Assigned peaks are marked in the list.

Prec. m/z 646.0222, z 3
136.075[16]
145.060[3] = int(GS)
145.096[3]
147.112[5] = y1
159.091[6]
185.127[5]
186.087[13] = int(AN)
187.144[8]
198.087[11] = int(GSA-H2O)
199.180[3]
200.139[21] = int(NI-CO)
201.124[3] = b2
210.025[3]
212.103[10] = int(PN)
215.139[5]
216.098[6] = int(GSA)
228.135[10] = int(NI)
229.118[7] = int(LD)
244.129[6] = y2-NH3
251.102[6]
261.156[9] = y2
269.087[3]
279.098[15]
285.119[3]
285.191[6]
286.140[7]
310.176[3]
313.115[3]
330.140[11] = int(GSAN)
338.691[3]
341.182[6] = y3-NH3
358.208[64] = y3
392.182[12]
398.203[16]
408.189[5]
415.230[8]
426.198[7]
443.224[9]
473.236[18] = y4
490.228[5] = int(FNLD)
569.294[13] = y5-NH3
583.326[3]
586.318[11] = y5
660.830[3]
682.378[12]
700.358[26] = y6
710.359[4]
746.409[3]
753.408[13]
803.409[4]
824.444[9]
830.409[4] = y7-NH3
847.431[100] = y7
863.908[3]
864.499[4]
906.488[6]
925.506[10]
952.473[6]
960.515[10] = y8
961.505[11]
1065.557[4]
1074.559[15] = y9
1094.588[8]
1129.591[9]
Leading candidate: LSFGIKGSANIFNLDPNK at M+1
Chance of being right: 80%

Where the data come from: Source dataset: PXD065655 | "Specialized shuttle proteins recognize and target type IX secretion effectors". The sample comes from Flavobacterium johnsoniae. Experimental condition: strain: CJ1827 (streptomycin-resistant derivative of ATCC 17061); material: cell lysate; medium: Casitone Yeast Extract (CYE); extract: anti-GFP co-immunoprecipitation after DSSO cross-linking. Protease: trypsin. MS/MS acquired on Q Exactive Plus. Charge deconvolution was applied to those fragments whose charge was readable.